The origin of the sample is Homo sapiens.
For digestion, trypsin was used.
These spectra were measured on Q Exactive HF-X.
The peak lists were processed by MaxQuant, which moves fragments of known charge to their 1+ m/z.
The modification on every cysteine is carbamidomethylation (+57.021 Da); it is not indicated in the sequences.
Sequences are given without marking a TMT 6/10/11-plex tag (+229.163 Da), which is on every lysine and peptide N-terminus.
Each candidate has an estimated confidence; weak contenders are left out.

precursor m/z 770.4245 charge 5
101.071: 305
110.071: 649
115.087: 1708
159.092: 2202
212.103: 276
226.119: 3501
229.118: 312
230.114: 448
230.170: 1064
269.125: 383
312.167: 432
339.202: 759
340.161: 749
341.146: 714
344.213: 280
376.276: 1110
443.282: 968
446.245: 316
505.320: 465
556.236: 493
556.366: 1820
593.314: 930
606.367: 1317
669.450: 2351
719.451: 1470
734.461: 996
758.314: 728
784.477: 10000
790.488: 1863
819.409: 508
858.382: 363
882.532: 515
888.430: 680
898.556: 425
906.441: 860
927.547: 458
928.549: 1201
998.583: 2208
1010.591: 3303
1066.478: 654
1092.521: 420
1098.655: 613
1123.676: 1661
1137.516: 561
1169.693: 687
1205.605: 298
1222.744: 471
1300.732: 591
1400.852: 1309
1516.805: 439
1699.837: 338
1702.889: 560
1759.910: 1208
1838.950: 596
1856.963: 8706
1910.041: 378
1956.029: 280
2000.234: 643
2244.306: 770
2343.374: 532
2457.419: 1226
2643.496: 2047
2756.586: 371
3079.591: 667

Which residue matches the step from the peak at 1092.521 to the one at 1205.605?
With a residue mass of 113.084, leucine or isoleucine (L/I) matches the gap of 113.084.

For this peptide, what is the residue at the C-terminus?
K, lysine.

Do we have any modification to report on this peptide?
Yes, the peptide bears deamidation on N20.

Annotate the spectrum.
imm W: 159.092
y17: 2643.496
y9: 1400.852
y16: 2457.419
y1: 376.276
whole tag: 230.170
y5: 734.461
b3: 593.314
b6: 906.441
y14: 2244.306
b6-18: 888.430
y12: 2000.234
y15: 2343.374
b5: 819.409
b7: 1092.521
y18: 2756.586
b2: 446.245
b8: 1205.605

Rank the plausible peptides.
SEFPESWLWNVEDLKEPPKN(deam)GISTK
Confidence: high

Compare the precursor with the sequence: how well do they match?
Calculation gives m/z 770.4244, hence an error of +0.2 ppm.

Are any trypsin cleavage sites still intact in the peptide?
Number missed: 2, directly after K15 and K19.

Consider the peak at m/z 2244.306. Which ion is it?
Peak at m/z 2244.306, assigned y14: the last 14 residues (EDLKEPPKNGISTK), charge 1+.